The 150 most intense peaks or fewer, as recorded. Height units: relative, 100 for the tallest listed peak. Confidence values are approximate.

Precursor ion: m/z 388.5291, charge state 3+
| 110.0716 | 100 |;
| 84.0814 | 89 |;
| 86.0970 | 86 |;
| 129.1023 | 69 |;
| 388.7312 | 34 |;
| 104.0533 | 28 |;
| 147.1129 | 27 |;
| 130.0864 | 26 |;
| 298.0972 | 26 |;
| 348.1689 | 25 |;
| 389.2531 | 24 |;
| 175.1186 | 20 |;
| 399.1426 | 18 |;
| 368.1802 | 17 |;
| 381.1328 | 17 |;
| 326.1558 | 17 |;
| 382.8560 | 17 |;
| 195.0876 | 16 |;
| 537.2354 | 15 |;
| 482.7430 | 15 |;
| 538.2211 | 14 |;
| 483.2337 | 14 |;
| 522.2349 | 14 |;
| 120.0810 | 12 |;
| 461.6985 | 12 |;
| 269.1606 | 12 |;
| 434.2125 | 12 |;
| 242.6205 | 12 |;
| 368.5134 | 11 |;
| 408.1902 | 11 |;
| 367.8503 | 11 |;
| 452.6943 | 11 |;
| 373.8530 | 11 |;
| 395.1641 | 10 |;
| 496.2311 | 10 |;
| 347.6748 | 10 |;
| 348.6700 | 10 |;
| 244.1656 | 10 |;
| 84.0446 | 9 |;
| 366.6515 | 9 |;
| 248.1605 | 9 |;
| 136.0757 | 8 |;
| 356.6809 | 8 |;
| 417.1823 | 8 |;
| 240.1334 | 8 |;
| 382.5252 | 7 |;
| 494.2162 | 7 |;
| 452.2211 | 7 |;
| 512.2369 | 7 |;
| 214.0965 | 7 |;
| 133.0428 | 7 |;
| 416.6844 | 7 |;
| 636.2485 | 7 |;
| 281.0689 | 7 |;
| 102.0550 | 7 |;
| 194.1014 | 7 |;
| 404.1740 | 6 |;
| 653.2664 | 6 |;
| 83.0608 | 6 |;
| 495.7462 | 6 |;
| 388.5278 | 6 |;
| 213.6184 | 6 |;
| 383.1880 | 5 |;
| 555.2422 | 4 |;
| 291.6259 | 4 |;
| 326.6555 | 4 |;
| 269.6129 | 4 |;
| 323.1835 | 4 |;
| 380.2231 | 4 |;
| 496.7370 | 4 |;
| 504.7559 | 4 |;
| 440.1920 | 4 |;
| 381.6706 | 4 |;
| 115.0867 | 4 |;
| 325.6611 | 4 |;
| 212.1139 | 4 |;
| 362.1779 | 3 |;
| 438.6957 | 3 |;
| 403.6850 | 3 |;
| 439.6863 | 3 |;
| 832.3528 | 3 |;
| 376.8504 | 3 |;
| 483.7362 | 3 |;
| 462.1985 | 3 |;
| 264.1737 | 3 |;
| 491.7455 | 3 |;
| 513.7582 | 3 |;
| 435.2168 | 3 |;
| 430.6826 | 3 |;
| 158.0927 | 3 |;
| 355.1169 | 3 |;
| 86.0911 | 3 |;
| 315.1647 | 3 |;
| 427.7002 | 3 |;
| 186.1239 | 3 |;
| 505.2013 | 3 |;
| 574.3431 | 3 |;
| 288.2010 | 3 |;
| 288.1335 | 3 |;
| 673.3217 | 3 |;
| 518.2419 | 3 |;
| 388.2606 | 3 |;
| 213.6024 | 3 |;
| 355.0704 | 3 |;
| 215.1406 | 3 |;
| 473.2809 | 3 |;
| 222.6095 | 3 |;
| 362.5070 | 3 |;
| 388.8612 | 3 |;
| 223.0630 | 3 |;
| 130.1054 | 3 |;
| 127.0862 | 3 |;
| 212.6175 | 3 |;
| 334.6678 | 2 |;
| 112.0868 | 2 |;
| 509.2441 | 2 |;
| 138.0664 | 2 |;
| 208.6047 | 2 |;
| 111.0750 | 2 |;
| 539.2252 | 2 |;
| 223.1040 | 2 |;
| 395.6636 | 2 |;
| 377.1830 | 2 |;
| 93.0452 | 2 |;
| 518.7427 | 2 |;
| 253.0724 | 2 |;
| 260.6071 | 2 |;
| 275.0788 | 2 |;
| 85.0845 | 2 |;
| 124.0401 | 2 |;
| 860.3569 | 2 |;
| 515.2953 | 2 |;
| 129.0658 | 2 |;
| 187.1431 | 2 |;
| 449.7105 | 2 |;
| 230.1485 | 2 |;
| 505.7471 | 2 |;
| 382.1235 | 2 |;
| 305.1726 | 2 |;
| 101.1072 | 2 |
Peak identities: 84.0446 [imm(E-H2O)]; 84.0814 [imm(K-NH3)]; 85.0845 [imm(K-NH3) iso1]; 86.0970 [imm(L/I)]; 101.1072 [imm(K)]; 102.0550 [imm(E)]; 110.0716 [imm(H)]; 111.0750 [imm(H) iso1]; 129.1023 [y1-H2O]; 130.0864 [y1-NH3]; 130.1054 [y1-H2O iso1]; 147.1129 [y1]; 195.0876 [b2]; 291.6259 [y5-NH3(2+)]; 305.1726 [b3-H2O]; 315.1647 [int. GKE]; 323.1835 [b3]; 347.6748 [y6-H2O(2+)]; 348.1689 [y6-NH3(2+)]; 348.6700 [y6-NH3(2+) iso1]; 356.6809 [y6(2+)]; 366.6515 [b6(2+)]; 382.5252 [p-H2O(3+)]; 382.8560 [p-NH3(3+)]; 383.1880 [p-NH3(3+) iso1]; 388.5278 [p(3+)]; 388.8612 [p(3+) iso1]; 417.1823 [b7(2+)]; 434.2125 [b4-H2O]; 435.2168 [b4-H2O iso1]; 452.2211 [b4]; 452.6943 [b8(2+)]; 504.7559 [y9-H2O(2+)]; 509.2441 [b9(2+)]; 513.7582 [y9(2+)]; 538.2211 [int. KEIE(+37.95)]; 539.2252 [int. KEIE(+37.95) iso1]
ID: HGKEIETAIK, carrying a calcium ion in place of two protons (+37.947 Da) at an undetermined site, probability 0.90
Protein's organism: Dreissena polymorpha
Observed mass: 1162.565 Da

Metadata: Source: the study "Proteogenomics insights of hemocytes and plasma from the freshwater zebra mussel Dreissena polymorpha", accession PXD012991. Species sampled: Dreissena polymorpha. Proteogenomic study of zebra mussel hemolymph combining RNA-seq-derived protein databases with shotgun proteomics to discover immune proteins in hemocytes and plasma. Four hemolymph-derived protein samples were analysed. The digestion used trypsin. What were the spectra measured on? Q Exactive.